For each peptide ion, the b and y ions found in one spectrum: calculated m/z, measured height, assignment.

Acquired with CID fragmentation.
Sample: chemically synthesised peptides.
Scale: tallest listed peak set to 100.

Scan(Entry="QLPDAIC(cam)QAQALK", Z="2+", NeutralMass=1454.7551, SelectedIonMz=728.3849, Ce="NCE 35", peaks=[(1309.657, 6, "b12"), (1214.620, 42, "y11"), (1196.573, 3, "b11"), (1125.536, 3, "b10"), (1002.540, 6, "y9"), (997.477, 3, "b9"), (931.503, 12, "y8"), (926.440, 2, "b8"), (818.419, 36, "y7"), (798.381, 2, "b7"), (664.356, 16, "y12++"), (658.388, 5, "y6"), (638.351, 6, "b6"), (607.814, 100, "y11++"), (530.330, 3, "y5"), (525.267, 3, "b5"), (459.293, 8, "y4"), (339.203, 3, "b3"), (331.234, 3, "y3"), (260.197, 2, "y2"), (242.150, 3, "b2")])

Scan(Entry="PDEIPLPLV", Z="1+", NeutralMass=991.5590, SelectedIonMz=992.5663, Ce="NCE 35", peaks=[(875.487, 50, "b8"), (762.403, 7, "b7"), (665.350, 64, "b6"), (651.444, 4, "y6"), (552.266, 17, "b5"), (538.360, 100, "y5"), (455.214, 25, "b4"), (441.307, 2, "y4"), (342.130, 11, "b3"), (328.223, 32, "y3")])

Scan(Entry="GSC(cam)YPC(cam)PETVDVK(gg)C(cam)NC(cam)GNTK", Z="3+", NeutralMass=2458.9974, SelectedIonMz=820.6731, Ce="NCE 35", peaks=[(1158.479, 1, "y18++"), (1078.464, 15, "y17++"), (996.932, 100, "y16++"), (948.406, 3, "y15++"), (868.391, 3, "y14++"), (804.345, 1, "b13++"), (755.343, 2, "y12++"), (725.238, 2, "b6"), (655.285, 2, "y10++"), (597.771, 1, "y9++"), (548.237, 1, "y8++"), (468.155, 4, "b4"), (305.091, 3, "b3")])

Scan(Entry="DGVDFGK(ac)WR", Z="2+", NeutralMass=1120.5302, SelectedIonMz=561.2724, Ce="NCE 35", peaks=[(947.426, 9, "b8"), (850.421, 100, "y6"), (761.346, 20, "b7"), (735.394, 51, "y5"), (591.241, 7, "b6"), (588.325, 76, "y4"), (534.219, 41, "b5"), (531.304, 12, "y3"), (503.759, 9, "y8++"), (475.248, 15, "y7++"), (474.217, 5, "b8++"), (425.714, 7, "y6++"), (387.151, 26, "b4"), (368.200, 2, "y5++"), (361.198, 32, "y2"), (294.666, 1, "y4++"), (272.124, 18, "b3"), (175.119, 4, "y1"), (173.056, 2, "b2")])

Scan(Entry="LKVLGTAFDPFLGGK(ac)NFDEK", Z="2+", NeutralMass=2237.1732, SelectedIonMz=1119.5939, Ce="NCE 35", peaks=[(1997.001, 2, "y18"), (1963.032, 6, "b18"), (1897.933, 4, "y17"), (1848.005, 1, "b17"), (1784.849, 8, "y16"), (1727.828, 3, "y15"), (1700.937, 2, "b16"), (1626.780, 9, "y14"), (1586.894, 6, "b15"), (1555.743, 15, "y13"), (1416.789, 2, "b14"), (1408.674, 15, "y12"), (1359.767, 4, "b13"), (1302.746, 14, "b12"), (1293.647, 100, "y11"), (1196.595, 2, "y10"), (1189.662, 5, "b11"), (1063.052, 2, "y19++"), (1049.526, 7, "y9"), (1046.541, 4, "b19++"), (1042.593, 1, "b10"), (999.004, 3, "y18++"), (982.020, 4, "b18++"), (949.470, 4, "y17++"), (945.540, 70, "b9"), (936.442, 19, "y8"), (892.928, 2, "y16++"), (879.421, 4, "y7"), (850.972, 2, "b16++"), (830.513, 8, "b8"), (822.399, 3, "y6"), (813.894, 1, "y14++"), (793.951, 2, "b15++"), (704.841, 1, "y12++"), (683.445, 4, "b7"), (652.294, 4, "y5"), (647.327, 1, "y11++"), (612.408, 3, "b6"), (538.251, 2, "y4"), (511.360, 3, "b5"), (454.339, 1, "b4"), (391.182, 1, "y3"), (341.255, 1, "b3")])